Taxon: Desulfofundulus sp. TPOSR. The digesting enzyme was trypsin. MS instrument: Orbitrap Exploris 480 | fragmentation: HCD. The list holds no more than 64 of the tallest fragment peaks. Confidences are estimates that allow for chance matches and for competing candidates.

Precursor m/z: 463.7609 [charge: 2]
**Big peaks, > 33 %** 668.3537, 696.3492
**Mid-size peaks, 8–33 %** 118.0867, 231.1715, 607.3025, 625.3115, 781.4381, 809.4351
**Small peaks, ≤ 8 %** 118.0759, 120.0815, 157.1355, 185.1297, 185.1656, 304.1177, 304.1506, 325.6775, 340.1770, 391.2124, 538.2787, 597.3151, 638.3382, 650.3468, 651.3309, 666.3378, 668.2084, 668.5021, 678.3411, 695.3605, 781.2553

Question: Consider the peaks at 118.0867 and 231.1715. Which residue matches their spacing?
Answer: Gap of 113.0848 observed, consistent with residue mass 113.0841 for leucine or isoleucine (L/I).

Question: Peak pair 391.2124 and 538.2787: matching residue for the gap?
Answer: The distance between the peaks is 147.0663, which fits the residue mass of phenylalanine (F), 147.0684.

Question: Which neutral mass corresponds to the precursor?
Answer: With 1.00728 as the proton mass, (m/z − 1.00728) × 2 = 925.507 Da.

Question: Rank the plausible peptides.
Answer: RFSFSALV, 99%

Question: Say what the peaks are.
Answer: y1 +V = 118.09, y2 +L = 231.17, b3 +RFS = 391.21, b4 +F = 538.28, b5 +S = 625.31, b6 +A = 696.35, b7 +L = 809.44, b5-H2O = 607.30, b5-H2O++ = 304.15, b6-H2O = 678.34, a5 = 597.32, a6 = 668.35, a7 = 781.44, AL-CO internal = 157.14, AL internal = 185.13, imm. F = 120.08

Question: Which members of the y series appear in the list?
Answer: y1 and y2.

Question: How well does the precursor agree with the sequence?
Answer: Calc. m/z 463.7584, error +5.5 ppm.